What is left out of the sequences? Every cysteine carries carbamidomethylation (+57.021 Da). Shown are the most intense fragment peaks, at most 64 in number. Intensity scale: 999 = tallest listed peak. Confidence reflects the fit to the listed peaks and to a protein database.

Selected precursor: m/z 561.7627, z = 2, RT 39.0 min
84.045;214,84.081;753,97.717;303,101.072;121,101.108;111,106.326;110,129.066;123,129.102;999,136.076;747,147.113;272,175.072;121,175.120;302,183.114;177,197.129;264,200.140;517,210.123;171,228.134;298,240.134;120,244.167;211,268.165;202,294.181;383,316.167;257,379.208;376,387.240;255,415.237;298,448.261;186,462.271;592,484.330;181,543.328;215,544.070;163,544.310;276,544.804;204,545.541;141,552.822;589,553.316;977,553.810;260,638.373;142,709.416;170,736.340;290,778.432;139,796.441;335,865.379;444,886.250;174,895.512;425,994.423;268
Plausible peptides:
1. KEEGAGGDFGR (strong)
PTMs: none; Calculated mass: 1121.5102 Da; Mass error: +0.6 ppm; Backbone bonds with an ion: 5 of 10; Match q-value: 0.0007; Observed mass: 1121.511 Da; Order taken from the database: G4-D8, F9-G10
Peak assignments: [(84.08, "immonium K-NH3"), (865.38, "y9"), (379.21, "y3"), (175.12, "y1"), (736.34, "y8"), (994.42, "y10"), (84.05, "immonium E-H2O"), (240.13, "b2-H2O"), (101.11, "a1")]
Probable second peptide in the scan: QVVSAHRTPK (2+), giving y1 147.11, b2 228.13, y2 244.17, y5 638.37, y6 709.42, b7 778.43, y7 796.44, y8 895.51

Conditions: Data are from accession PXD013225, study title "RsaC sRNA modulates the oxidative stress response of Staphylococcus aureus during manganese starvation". The sample is from Staphylococcus aureus. Sample details: material: cytoplasmic proteins; method: label-free nanoLC-MS/MS. The protease here was trypsin.